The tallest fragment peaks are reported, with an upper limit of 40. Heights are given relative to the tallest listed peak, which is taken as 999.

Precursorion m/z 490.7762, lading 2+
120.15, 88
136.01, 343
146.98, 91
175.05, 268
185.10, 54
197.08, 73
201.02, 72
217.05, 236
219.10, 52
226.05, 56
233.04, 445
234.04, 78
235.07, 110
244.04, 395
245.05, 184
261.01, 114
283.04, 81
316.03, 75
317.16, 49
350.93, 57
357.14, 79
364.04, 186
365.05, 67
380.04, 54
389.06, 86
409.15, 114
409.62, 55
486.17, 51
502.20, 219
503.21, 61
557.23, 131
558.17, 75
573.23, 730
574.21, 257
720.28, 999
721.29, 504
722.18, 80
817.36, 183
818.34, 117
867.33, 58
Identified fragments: 720.28 = y6, 721.29 = y6 M+1, 233.04 = a2, 244.04 = y2, 136.01 = imm(Y), 557.23 = y5, 261.01 = b2, 146.98 = y1, 120.15 = imm(F), 357.14 = y3, 867.33 = y7, 226.05 = y2-H2O, 486.17 = y4
Leading candidate: LFYAELPK [0.99]
Molecular formula: C49H73N9O12 | Calculated mass: 979.5379 Da | Mass error: -0.0 ppm | Matched intensity: 48% | Bonds covered: 7 of 7 | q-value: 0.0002 | Source protein: Heme utilization protein HuvX (Tery_2539, Q111T3) | Measured neutral mass: 979.538 Da

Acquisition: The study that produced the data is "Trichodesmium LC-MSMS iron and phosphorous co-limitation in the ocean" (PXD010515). Derived from Trichodesmium erythraeum IMS101. Experimental condition: strain: IMS101. The protein sample was treated with trypsin for digestion. For these measurements the instrument was Orbitrap Fusion. The fragment scans are low resolution (about ±0.5 m/z).